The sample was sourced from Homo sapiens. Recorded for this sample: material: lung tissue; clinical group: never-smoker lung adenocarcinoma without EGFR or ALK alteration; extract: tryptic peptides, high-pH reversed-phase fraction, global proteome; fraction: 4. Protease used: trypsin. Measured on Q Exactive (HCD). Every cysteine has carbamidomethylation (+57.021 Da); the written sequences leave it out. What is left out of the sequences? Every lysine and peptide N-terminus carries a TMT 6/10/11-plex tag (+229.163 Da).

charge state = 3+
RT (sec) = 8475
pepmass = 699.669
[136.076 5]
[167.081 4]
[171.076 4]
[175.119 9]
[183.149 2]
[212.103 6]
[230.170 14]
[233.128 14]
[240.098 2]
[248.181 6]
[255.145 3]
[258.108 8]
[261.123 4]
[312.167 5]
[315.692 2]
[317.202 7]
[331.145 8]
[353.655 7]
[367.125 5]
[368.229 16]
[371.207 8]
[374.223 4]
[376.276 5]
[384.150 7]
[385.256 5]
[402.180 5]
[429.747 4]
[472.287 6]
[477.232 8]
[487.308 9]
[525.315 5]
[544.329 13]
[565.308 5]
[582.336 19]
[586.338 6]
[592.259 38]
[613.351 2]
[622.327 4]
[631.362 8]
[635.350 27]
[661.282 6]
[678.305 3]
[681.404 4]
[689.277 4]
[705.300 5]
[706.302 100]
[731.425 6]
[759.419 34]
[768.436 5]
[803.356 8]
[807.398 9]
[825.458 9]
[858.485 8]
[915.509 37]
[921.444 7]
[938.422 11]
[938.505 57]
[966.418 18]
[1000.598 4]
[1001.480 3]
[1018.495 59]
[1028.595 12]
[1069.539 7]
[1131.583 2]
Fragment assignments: 136.076 is imm. Y, 175.119 is y1, 212.103 is internal-NP, 230.170 is cleaved tag, 233.128 is internal-PY-CO, 261.123 is internal-PY, 317.202 is b1, 368.229 is y3-NH3, 384.150 is internal-PNGD, 385.256 is y3, 472.287 is y4, 477.232 is b2, 592.259 is b3, 635.350 is y5, 678.305 is a4, 689.277 is b4-NH3, 706.302 is b4, 803.356 is b5, 807.398 is y7, 921.444 is y8, 938.422 is a6, 966.418 is b6, 1018.495 is y9, 1131.583 is y10
Call: SCDNPYIPNGDYSPLR
Chance of being right: 99%
Alternative assignments: none
Mods: only the fixed ones | Elemental formula: C88[13C]4H138N23[15N]O30S | Theoretical neutral mass: 2095.9836 Da | Protein match: Complement factor H (CFH, P08603) | Residues: 266-281 | Protein's organism: Homo sapiens | Precursor neutral mass: 2095.985 Da